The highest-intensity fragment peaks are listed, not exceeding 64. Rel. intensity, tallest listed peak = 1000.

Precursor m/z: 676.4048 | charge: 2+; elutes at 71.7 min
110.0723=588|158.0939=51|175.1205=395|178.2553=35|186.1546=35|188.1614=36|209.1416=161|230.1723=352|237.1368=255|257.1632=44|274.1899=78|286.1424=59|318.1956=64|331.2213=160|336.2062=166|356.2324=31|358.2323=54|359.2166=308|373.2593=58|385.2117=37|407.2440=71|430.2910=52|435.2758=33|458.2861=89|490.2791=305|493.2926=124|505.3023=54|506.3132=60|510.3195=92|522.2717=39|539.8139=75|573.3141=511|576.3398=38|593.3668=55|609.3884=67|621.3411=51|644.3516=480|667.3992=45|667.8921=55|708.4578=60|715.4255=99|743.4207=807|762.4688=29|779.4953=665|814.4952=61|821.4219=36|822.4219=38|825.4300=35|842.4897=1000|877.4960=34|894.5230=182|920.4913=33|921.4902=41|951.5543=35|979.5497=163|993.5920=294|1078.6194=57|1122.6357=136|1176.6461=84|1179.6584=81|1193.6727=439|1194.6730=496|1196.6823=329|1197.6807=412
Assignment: [TMT6plex]-EVDAVVHVVR
Estimated probability: 99%
Lower-ranked matches: nothing close
Modified residues: a TMT 6/10/11-plex tag on the N-terminus; Formula: C57[13C]4H103N16[15N]O17; Error: +9.5 ppm; Explained intensity: 75%; Cleavages seen: 9 of 9; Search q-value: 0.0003; Order not shown by the fragments: none
What each peak is: {"110.07": "immonium H", "158.09": "y1-NH3", "175.12": "y1", "209.14": "VH-CO internal", "230.17": "whole tag", "237.14": "VH internal", "257.16": "y2-NH3", "274.19": "y2", "286.14": "VDA internal", "331.22": "a1", "336.21": "VVH internal", "356.23": "y3-NH3", "359.22": "b1", "373.26": "y3", "385.21": "VDAV internal", "407.24": "AVVH internal", "430.29": "a2", "435.28": "VVHV internal", "458.29": "b2", "490.28": "b7²⁺", "493.29": "y4-NH3", "510.32": "y4", "539.81": "b8²⁺", "573.31": "b3", "609.39": "y5", "644.35": "b4", "667.40": "parent-H2O²⁺", "667.89": "parent-NH3²⁺", "708.46": "y6", "715.43": "a5", "743.42": "b5", "762.47": "y7-NH3", "779.50": "y7", "814.50": "a6", "842.49": "b6", "877.50": "y8-NH3", "894.52": "y8", "951.55": "a7", "979.55": "b7", "993.59": "y9", "1078.62": "b8"}

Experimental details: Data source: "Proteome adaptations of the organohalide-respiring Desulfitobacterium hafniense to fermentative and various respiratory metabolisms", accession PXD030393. The sample was prepared from Desulfitobacterium hafniense DCB-2. Protease: trypsin. Mass spectrometer Orbitrap Fusion Lumos, fragmentation HCD.